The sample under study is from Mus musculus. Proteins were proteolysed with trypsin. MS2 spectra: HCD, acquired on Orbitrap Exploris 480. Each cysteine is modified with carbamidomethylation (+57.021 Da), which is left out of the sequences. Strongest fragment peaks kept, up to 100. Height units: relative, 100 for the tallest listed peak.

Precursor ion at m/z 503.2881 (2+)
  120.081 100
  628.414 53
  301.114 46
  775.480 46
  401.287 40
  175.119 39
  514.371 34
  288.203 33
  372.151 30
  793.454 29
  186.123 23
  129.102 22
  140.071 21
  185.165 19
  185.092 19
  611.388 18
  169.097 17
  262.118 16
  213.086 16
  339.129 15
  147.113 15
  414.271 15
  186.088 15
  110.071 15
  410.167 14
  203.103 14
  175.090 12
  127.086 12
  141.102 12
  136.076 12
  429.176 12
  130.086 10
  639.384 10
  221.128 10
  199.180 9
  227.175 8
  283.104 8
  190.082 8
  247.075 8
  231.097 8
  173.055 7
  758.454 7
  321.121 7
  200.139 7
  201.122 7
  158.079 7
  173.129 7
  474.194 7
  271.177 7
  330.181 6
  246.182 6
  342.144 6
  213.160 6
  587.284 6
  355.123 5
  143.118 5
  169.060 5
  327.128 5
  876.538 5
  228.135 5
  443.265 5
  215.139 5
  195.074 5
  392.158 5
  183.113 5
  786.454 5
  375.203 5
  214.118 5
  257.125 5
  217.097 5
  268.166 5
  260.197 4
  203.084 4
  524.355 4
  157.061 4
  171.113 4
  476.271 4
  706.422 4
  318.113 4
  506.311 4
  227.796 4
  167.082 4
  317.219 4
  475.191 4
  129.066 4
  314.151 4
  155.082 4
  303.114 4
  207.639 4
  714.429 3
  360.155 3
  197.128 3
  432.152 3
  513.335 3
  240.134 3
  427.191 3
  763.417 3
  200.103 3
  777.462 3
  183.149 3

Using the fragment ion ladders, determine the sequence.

Since the precursor at m/z 503.2881 has charge 2+, its neutral mass is 1004.562 Da.

y ladder from the C-terminus, baseline water + proton = 19.018:
y1 175.119: +156.101 = R
y2 288.203: +113.084 = L/I
y3 401.287: +113.084 = L/I
y4 514.371: +113.084 = L/I
y5 628.414: +114.043 = N
y6 775.480: +147.066 = F
Beyond the last y ion, up to the whole peptide (MH+): 230.09 = tentatively E + T, or M + V, order unknown

The steps fix <230.09>FNLLLR, where a mass stands for residues that they leave open. Leu and Ile weigh the same, so both are written L.

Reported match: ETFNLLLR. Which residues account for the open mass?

ET accounts for the 230.09 gap (calc. 230.090).
Peptide mass: 1004.565 Da (calculated).

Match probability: 99%
Peak annotations:
120.08  imm(F)
175.12  y1
203.10  a2
213.09  b2-18
231.10  b2
271.18  y2-17
288.20  y2
360.16  b3-18
375.20  internal FNL
401.29  y3
474.19  b4-18
514.37  y4
587.28  b5-18
611.39  y5-17
628.41  y5
758.45  y6-17
775.48  y6